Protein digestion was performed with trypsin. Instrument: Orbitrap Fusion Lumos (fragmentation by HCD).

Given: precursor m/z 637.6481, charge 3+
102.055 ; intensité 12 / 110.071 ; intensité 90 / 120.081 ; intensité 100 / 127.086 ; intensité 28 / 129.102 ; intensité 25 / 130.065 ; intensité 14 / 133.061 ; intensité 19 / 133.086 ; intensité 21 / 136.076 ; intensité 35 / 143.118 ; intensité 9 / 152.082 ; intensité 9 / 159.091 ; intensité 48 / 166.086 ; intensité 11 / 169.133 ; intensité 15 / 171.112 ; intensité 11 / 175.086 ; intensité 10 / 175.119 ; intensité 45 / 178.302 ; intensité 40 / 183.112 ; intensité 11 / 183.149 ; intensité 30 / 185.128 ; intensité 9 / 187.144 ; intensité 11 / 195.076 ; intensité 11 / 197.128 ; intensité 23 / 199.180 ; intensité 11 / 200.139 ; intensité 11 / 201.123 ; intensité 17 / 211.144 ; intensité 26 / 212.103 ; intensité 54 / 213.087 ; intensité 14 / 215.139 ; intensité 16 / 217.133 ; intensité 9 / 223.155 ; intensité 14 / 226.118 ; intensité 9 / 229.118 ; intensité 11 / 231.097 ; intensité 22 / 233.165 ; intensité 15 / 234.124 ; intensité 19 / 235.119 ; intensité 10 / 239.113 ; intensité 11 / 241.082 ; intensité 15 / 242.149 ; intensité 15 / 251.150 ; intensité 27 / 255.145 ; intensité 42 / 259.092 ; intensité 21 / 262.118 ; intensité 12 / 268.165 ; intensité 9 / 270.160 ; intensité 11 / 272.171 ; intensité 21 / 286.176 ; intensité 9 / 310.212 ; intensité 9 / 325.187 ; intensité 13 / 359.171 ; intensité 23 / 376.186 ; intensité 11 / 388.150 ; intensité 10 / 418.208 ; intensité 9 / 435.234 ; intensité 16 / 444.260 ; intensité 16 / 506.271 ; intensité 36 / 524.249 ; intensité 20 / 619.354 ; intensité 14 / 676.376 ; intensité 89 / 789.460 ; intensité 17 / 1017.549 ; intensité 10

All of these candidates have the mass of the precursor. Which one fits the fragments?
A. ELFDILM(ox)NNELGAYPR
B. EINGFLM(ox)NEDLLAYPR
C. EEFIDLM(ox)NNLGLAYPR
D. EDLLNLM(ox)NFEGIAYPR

The peptide is EEFIDLM(ox)NNLGLAYPR (C). Matched b and y ion counts: 5 for A, 5 for B, 9 for C and 6 for D.

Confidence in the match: confident, 99%
Annotated peaks: 102.055 (a1) | 120.081 (immonium F) | 136.076 (immonium Y) | 175.119 (y1) | 231.097 (a2) | 241.082 (b2-H2O) | 242.149 (int. GLA) | 255.145 (y2-NH3) | 259.092 (b2) | 272.171 (y2) | 376.186 (int. FID) | 388.150 (b3-H2O) | 418.208 (y3-NH3) | 435.234 (y3) | 506.271 (y4) | 619.354 (y5) | 676.376 (y6) | 789.460 (y7) | 1017.549 (y9)